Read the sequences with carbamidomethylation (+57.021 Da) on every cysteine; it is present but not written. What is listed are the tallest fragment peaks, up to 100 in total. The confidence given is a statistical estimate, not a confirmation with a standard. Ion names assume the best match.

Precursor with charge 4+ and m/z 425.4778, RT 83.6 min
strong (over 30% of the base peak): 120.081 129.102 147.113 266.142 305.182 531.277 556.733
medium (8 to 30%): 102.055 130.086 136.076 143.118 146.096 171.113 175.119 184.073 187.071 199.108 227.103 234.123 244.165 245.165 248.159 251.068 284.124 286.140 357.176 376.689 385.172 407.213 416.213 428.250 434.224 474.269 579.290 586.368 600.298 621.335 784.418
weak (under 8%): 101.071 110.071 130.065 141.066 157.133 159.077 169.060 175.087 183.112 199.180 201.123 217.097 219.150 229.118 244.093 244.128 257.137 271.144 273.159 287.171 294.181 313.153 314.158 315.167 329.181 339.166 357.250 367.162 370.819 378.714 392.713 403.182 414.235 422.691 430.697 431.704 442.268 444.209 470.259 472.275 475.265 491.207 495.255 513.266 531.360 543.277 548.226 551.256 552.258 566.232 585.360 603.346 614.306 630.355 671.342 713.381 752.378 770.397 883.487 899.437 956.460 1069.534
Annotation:
147.11: y1
248.16: y2
305.18: y3
434.22: y4
531.28: y5
266.14: y5^2+
171.11: b2
286.14: b3
357.18: b4
470.26: b5
713.38: b7
784.42: b8
392.71: b8^2+
883.49: b9
129.10: y1-H2O
130.09: y1-NH3
287.17: y3-H2O
416.21: y4-H2O
513.27: y5-H2O
257.14: y5-H2O^2+
339.17: b4-H2O
143.12: a2
329.18: a4
442.27: a5
244.09: internal-GDA
284.12: internal-PEG
315.17: internal-KDA
385.17: internal-PEGT
414.24: internal-KDAV
428.25: internal-DAIK
102.06: E immonium
Candidate sequences:
  IGDAIKDAVEGVPEGTK - 99%
Modified residues: none
Monoisotopic mass: 1697.8836 Da
Mass error: -0.9 ppm
Matched intensity: 50%
Bonds covered: 12 of 16
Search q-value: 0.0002
Protein match: Antifreeze protein (D9Q98_007846, A0A9D4THN4)
Position in protein: 135-151
Neutral mass: 1697.882 Da

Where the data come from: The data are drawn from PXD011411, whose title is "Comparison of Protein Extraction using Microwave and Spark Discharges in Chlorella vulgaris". Derived from Chlorella vulgaris. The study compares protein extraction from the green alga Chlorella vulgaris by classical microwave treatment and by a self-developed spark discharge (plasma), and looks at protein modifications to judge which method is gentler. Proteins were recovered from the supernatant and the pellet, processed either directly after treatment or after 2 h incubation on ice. Pellets bead-homogenised in TRIS/NaCl/TCEP buffer with CHAPS rinse; acetone precipitation, TCEP reduction, iodoacetamide alkylation, trypsin digestion, C18 stage-tip desalting; nano-LC reversed-phase C18 245 min gradient on Q Exactive, DDA Top10 HCD, label-free. The sample: material: whole cells; treatment: spark discharge; extract: pellet; time: directly processed. enzyme=trypsin. Precursors were fragmented using HCD; instrument: Q Exactive.